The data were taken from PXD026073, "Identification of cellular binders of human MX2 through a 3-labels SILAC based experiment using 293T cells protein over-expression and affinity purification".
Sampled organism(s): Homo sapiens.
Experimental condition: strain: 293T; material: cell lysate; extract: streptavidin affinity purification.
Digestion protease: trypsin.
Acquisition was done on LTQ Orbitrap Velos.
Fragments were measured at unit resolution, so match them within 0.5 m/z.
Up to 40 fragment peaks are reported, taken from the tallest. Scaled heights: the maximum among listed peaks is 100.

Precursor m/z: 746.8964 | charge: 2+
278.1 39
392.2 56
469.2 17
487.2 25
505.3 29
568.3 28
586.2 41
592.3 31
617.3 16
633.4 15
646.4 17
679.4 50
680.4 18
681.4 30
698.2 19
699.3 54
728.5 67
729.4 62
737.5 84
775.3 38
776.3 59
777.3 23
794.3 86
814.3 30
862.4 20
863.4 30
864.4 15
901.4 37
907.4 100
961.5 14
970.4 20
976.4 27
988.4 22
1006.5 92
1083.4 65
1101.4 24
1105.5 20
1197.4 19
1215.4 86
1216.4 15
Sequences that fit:
1) GGSWVVIDSSINPR(+6) 99%
Elemental formula: C59[13C]6H103N19O21 | Cleavages seen: 10 of 13 | From protein: Acetyl-CoA carboxylase 1 (ACACA, Q13085) | Location: 2090-2103 | Species: Homo sapiens | Residues the ladder does not order: G1-S3, P13-R14
Fragment annotation: 907.4 y8, 1006.5 y9, 794.3 y7, 1215.4 b12, 737.5 precursor-H2O²⁺, 392.2 y3, 699.3 b7, 679.4 y6, 586.2 b6, 278.1 y2, 901.4 b9, 592.3 y5, 814.3 b8, 505.3 y4, 568.3 b6-H2O, 487.2 b5, 1101.4 b11, 988.4 b10, 1105.5 y10, 970.4 b10-H2O, 1197.4 b12-H2O, 680.4 y6 iso1, 646.4 y11²⁺, 469.2 b5-H2O, 1216.4 b12 iso1